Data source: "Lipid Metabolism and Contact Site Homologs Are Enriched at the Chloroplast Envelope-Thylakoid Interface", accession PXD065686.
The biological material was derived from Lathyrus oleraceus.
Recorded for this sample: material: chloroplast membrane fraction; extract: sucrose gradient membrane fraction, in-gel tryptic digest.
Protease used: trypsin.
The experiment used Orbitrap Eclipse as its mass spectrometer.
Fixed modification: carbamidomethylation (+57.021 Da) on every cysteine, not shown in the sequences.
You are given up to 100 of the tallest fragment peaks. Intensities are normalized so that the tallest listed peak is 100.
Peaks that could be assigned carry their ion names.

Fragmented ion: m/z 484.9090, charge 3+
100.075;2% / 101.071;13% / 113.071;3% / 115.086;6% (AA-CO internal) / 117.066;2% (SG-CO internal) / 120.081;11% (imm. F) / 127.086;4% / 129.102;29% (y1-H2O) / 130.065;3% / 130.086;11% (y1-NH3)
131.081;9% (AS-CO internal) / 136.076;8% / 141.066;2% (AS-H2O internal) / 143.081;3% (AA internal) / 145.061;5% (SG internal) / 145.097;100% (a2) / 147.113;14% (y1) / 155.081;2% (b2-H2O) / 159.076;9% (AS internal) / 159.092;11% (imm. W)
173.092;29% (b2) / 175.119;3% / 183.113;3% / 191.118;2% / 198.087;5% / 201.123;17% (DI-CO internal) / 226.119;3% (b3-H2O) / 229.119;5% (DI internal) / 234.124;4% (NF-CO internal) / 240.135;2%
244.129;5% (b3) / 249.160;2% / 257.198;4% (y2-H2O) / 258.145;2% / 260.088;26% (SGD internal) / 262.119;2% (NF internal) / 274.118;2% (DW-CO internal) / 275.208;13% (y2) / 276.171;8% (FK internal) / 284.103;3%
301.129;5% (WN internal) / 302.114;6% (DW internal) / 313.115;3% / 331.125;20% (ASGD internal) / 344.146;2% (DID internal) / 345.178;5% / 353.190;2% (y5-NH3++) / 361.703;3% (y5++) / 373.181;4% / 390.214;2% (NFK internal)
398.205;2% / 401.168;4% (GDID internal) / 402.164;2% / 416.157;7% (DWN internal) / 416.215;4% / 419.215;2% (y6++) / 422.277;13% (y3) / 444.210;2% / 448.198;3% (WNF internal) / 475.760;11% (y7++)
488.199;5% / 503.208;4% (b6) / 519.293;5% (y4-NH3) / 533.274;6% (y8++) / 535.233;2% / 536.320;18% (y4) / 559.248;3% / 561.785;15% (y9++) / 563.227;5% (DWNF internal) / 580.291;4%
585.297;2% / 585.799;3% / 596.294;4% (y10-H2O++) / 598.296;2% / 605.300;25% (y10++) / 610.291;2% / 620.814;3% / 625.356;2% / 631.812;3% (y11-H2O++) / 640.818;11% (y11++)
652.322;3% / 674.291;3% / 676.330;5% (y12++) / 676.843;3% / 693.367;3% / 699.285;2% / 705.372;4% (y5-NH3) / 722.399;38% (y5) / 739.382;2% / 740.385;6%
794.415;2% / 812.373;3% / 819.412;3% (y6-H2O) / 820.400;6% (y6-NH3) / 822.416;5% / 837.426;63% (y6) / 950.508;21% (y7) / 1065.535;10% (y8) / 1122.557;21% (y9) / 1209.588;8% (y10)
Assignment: TAASGDIDWNFKK [near certain]
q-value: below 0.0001 | Protein match: Clp R domain-containing protein (KIW84_013161, A0A9D5BJT6) | Position in protein: 235-247 | Observed mass: 1451.705 Da | Order not shown by the fragments: none